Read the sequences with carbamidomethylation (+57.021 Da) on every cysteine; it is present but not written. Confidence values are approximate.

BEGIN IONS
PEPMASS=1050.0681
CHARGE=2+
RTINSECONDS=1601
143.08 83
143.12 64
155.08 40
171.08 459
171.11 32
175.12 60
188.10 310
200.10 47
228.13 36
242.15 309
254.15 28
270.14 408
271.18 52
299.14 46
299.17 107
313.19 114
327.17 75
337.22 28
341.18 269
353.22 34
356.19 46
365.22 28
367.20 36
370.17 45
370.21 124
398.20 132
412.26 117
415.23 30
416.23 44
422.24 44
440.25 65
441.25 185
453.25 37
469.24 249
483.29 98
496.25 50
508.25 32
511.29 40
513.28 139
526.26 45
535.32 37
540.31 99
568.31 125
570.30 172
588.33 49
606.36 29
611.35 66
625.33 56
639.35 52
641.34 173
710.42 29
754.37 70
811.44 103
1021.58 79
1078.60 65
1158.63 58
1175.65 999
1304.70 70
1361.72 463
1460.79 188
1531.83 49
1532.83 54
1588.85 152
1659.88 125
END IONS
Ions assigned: 175.12: y1 +R, 416.23: y4 +P[Oxidation]GA, 513.28: y5 +P, 570.30: y6 +G, 641.34: y7 +A, 811.44: y9 +GI, 1021.58: y11 +PL, 1078.60: y12 +G, 1175.65: y13 +P, 588.33: y13²⁺, 1304.70: y14 +E, 1361.72: y15 +G, 1460.79: y16 +V, 1531.83: y17 +A, 1588.85: y18 +G, 1659.88: y19 +A, 171.11: b2 +GL, 341.18: b4 +P[Oxidation]G, 440.25: b5 +V, 511.29: b6 +A, 568.31: b7 +G, 639.35: b8 +A, 496.25: y5-NH3, 1158.63: y13-NH3, 422.24: b5-H2O, 143.12: a2, 313.19: a4, 412.26: a5, 483.29: a6, 540.31: a7, 611.35: a8, 143.08: internal-P[Oxidation]G-CO, 155.08: internal-PG, 171.08: internal-P[Oxidation]G, 200.10: internal-AGA, 228.13: internal-GVA, 242.15: internal-GIA, 270.14: internal-P[Oxidation]GV, 299.17: internal-VAGA, 365.22: internal-PGPL, 398.20: internal-P[Oxidation]GVAG, 469.24: internal-P[Oxidation]GVAGA, 535.32: internal-PGPLGI, 1532.83: y17 M+1
Putative peptide: GLP[Oxidation]GVAGAVGEPGPLGIAGPP[Oxidation]GAR
Confidence: 70%
Alternative assignments: anything else [30%]
Observed mass: 2098.122 Da

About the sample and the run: Biological source: Homo sapiens. Sample details: material: Achilles tendon; extract: fascicle (laser capture). Proteolysis: trypsin. Instrument of acquisition: Q Exactive.